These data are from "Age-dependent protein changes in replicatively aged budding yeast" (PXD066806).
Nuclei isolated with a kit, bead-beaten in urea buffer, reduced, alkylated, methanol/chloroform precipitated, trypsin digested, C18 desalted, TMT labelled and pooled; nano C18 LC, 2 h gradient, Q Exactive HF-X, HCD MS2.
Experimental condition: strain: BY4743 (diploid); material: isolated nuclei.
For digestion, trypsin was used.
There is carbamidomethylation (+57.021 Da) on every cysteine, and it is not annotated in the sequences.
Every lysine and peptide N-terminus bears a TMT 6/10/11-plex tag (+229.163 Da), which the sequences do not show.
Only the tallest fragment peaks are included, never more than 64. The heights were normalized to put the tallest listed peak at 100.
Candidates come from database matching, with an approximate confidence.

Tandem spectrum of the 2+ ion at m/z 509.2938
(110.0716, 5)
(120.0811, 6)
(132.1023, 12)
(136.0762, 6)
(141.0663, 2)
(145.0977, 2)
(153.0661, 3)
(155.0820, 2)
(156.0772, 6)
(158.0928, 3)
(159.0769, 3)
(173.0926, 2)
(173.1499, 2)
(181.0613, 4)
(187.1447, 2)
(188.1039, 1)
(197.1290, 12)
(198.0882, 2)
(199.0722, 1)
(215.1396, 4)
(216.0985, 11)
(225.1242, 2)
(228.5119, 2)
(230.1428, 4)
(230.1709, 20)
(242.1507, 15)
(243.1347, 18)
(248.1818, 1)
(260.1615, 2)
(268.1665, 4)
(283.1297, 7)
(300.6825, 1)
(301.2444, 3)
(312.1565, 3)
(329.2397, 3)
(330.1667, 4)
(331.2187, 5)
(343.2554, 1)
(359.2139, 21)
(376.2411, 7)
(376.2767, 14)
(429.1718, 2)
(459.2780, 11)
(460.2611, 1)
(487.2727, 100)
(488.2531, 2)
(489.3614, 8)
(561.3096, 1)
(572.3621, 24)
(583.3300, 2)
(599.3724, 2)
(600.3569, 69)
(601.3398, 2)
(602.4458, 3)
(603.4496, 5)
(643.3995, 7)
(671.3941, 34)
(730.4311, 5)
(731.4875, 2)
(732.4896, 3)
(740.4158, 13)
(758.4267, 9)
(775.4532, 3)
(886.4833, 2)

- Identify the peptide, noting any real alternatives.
  1. EQLASQL: very strong

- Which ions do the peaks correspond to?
  - y1, 132.1023
- int(AS-H2O), 141.0663
- int(AS), 159.0769
- int(SQ-CO), 188.1039
- int(SQ-H2O), 198.0882
- int(SQ), 216.0985
- intact tag, 230.1709
- y2-H2O, 242.1507
- y2-NH3, 243.1347
- y2, 260.1615
- y3-NH3, 330.1667
- a1, 331.2187
- b1, 359.2139
- a2, 459.2780
- b2, 487.2727
- a3, 572.3621
- b3-NH3, 583.3300
- b3, 600.3569
- a4, 643.3995
- b4, 671.3941
- a5, 730.4311
- b5-H2O, 740.4158
- b5, 758.4267
- b6, 886.4833

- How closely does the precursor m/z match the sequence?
  Calculation gives m/z 509.2925, hence an error of +2.5 ppm.

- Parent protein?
  Large ribosomal subunit protein uL29A (RPL35A, P0CX84), residues 15 to 21.

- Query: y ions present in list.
  y1 and y2.